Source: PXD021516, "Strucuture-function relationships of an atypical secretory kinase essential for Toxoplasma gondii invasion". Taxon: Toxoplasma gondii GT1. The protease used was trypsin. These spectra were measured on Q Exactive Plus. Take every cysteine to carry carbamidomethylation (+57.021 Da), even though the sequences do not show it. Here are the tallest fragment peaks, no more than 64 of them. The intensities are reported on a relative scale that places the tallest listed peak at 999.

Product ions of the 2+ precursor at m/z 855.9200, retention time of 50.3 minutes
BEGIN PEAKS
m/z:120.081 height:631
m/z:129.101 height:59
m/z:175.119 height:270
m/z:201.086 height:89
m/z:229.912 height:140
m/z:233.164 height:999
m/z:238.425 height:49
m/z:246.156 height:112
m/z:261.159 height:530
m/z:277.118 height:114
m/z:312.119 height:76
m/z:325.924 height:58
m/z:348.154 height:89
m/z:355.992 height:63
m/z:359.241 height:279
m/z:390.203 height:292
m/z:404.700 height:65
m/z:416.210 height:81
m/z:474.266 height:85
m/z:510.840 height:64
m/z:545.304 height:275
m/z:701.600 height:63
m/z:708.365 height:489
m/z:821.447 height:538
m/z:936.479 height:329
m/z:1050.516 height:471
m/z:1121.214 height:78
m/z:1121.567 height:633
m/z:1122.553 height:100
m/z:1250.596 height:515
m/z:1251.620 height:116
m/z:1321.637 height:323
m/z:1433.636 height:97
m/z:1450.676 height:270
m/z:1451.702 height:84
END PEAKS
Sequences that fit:
#1 LFEAEANDLYADIAR (0.99)
Formula: C76H115N19O26; Theoretical neutral mass: 1709.8261 Da; Matched intensity: 87%; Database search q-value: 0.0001; Protein's organism: Toxoplasma gondii; Precursor neutral mass: 1709.825 Da; Order taken from the database: L1-F2
Peak assignments:
120.081 Imm-F
175.119 y1
201.086 internal-EA
233.164 a2
246.156 y2
261.159 b2
277.118 internal-FE
348.154 internal-FEA
359.241 y3
390.203 b3
474.266 y4
545.304 y5
708.365 y6
821.447 y7
936.479 y8
1050.516 y9
1121.567 y10
1250.596 y11
1321.637 y12
1433.636 y13-NH3
1450.676 y13